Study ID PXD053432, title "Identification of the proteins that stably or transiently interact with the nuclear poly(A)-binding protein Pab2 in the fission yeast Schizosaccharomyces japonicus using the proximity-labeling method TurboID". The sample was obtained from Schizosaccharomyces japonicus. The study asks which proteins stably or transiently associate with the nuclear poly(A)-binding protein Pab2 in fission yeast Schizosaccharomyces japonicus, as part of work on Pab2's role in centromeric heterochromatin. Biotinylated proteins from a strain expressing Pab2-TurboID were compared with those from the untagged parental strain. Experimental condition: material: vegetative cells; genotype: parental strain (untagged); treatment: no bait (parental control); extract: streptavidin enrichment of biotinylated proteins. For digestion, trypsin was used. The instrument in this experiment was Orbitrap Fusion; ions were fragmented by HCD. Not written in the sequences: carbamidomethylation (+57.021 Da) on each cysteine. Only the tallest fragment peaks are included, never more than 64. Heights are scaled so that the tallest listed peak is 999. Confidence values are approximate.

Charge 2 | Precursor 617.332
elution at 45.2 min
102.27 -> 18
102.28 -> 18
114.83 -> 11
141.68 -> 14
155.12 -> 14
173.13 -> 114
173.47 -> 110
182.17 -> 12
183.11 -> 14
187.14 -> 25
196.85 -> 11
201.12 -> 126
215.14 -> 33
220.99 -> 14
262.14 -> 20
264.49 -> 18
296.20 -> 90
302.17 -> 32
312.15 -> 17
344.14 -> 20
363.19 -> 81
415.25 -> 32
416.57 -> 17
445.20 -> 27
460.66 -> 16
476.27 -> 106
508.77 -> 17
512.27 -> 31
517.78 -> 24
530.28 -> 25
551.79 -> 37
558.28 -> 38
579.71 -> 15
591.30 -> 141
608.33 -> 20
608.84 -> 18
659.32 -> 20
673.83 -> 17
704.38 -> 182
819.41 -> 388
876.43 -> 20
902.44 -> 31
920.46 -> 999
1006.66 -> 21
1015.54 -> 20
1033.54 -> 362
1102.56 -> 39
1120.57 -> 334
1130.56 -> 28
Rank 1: LSITDIDLTDK
Confidence in the match: confident, 99%
Formula: C53H92N12O21; Calculated monoisotopic mass: 1232.6500 Da; Explained intensity: 86%; Organism: Schizosaccharomyces japonicus; Neutral mass: 1232.649 Da; Order taken from the database: D10-K11
Fragment ions: 173.13 a2, 183.11 b2-H2O, 187.14 internal IT-CO, 201.12 b2, 215.14 internal IT, 262.14 y2, 296.20 b3-H2O, 302.17 internal SIT, 344.14 internal DID, 363.19 y3, 415.25 b4, 445.20 internal TDID, 476.27 y4, 512.27 b5-H2O, 530.28 b5, 551.79 y10-H2O++, 591.30 y5, 608.33 precursor-H2O++, 704.38 y6, 819.41 y7, 902.44 y8-H2O, 920.46 y8, 1033.54 y9, 1102.56 y10-H2O, 1120.57 y10